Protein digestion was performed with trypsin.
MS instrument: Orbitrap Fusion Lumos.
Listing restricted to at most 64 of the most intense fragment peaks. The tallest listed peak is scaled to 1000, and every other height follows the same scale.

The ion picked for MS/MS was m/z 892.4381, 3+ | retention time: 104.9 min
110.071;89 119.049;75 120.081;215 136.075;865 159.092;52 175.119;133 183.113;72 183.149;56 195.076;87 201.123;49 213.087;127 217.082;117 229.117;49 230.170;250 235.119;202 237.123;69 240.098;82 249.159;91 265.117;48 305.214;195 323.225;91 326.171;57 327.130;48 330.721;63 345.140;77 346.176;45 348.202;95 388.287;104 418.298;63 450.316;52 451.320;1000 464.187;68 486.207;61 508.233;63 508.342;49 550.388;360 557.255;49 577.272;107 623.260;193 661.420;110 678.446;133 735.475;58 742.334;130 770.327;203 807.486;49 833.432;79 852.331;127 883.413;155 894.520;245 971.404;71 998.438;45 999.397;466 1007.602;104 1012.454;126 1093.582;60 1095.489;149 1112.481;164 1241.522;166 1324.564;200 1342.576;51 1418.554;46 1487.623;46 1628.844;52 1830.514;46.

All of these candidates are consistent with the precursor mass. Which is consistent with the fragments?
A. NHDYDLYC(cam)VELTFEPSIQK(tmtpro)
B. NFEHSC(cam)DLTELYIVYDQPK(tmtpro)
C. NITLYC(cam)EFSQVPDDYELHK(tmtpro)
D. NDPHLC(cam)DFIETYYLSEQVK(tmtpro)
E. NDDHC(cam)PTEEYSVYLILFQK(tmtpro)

NDPHLC(cam)DFIETYYLSEQVK(tmtpro), listed as D. How many b and y ions does each candidate match? 1 for A, 1 for B, 1 for C, 14 for D and 1 for E.

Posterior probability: 99%
Fragment assignments: H immonium at 110.071 | F immonium at 120.081 | Y immonium at 136.075 | internal LS-H2O at 183.113 | internal LS at 201.123 | internal DP at 213.087 | internal SE at 217.082 | internal PH at 235.119 | internal TY-CO at 237.123 | internal TY at 265.117 | intact tag at 305.214 | b3 at 327.130 | internal SEQ at 345.140 | internal PHL at 348.202 | y1 at 451.320 | b4 at 464.187 | internal PHLC(cam) at 508.233 | y2 at 550.388 | b5 at 577.272 | internal PHLC(cam)D at 623.260 | y3-NH3 at 661.420 | y3 at 678.446 | internal PHLC(cam)DF at 770.327 | y4 at 807.486 | b7 at 852.331 | y5 at 894.520 | a8 at 971.404 | b8 at 999.397 | y6 at 1007.602 | b9 at 1112.481 | b10 at 1241.522 | b11-H2O at 1324.564 | b11 at 1342.576 | b12-H2O at 1487.623